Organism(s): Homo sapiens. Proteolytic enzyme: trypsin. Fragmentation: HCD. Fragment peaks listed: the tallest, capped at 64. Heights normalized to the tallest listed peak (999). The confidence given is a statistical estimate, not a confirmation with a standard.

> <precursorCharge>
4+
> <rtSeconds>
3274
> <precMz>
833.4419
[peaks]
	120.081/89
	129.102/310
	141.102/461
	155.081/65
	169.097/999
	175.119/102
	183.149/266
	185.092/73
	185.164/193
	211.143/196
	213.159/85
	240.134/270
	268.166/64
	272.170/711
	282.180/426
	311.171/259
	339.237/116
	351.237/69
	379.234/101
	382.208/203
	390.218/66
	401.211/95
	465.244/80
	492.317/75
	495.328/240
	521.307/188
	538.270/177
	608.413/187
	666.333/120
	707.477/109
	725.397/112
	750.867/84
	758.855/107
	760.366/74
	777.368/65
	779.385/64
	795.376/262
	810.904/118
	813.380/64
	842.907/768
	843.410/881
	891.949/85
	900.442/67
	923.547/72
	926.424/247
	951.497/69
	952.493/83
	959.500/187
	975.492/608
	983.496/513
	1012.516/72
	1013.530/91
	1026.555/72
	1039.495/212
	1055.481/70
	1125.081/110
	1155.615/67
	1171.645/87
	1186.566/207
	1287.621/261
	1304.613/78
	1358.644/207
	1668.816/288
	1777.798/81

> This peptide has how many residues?
Peptide length = 31 residues.

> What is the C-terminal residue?
Arginine (R).

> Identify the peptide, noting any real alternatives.
1. VLKGPLVM(ox)TESPLPALPAAAATFLMEQHEPR 99%

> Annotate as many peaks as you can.
175.119 [y1]; 272.170 [y2]; 401.211 [y3]; 538.270 [y4]; 666.333 [y5]; 795.376 [y6]; 926.424 [y7]; 1039.495 [y8]; 1186.566 [y9]; 1287.621 [y10]; 1358.644 [y11]; 750.867 [y13^2]; 1668.816 [y15]; 975.492 [y18^2]; 213.159 [b2]; 495.328 [b5]; 608.413 [b6]; 707.477 [b7]; 1171.645 [b11]; 777.368 [y6-H2O]; 185.164 [a2]; 240.134 [internal PAA]; 268.166 [internal GPL]; 282.180 [internal LPA]; 311.171 [internal PAAA]; 379.234 [internal PLPA]; 382.208 [internal PAAAA]; 492.317 [internal PLPAL]; 521.307 [internal PALPAA]; 120.081 [imm F]